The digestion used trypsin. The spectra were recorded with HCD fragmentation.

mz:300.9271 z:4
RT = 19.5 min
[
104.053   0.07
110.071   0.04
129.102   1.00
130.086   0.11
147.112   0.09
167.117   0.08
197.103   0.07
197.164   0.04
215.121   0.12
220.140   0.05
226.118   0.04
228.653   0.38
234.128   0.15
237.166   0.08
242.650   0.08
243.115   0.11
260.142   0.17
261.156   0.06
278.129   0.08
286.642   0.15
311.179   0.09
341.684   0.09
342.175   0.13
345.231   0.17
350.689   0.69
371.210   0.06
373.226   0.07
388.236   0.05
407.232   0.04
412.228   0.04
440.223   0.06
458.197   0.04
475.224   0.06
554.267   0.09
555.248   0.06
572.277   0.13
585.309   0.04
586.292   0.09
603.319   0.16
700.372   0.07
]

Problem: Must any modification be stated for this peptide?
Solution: No.

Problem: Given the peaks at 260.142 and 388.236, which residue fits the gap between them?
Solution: Gap of 128.094 observed, consistent with residue mass 128.095 for lysine (K).

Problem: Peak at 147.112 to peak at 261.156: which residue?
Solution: The difference is 114.044, which corresponds to asparagine (N), residue mass 114.043.

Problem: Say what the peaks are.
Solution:
mz,ion
147.112,y1 +K
261.156,y2 +N
603.319,y5 +GRE
700.372,y6 +P
350.689,y6++
234.128,y6+++
407.232,y7++ +L
260.142,b2 +KM
388.236,b3 +K
130.086,b3+++
129.102,y1-H2O
585.309,y5-H2O
586.292,y5-NH3
341.684,y6-H2O++
342.175,y6-NH3++
243.115,b2-NH3
371.210,b3-NH3
242.650,b4-NH3++
311.179,internal PGR
373.226,internal MKL
440.223,internal PGRE
554.267,internal PGREN
104.053,immonium M

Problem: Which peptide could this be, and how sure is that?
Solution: KMKLPGRENK
Probability correct: 0.99
Could also be: none

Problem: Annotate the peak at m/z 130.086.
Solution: The ion b3+++ accounts for m/z 130.086: the first 3 residues (KMK), charge 3+.

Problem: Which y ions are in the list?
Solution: y1, y2, y5, y6 and y7.

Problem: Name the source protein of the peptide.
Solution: Large ribosomal subunit protein eL18 (RPL18, Q07020), residues 69 to 78.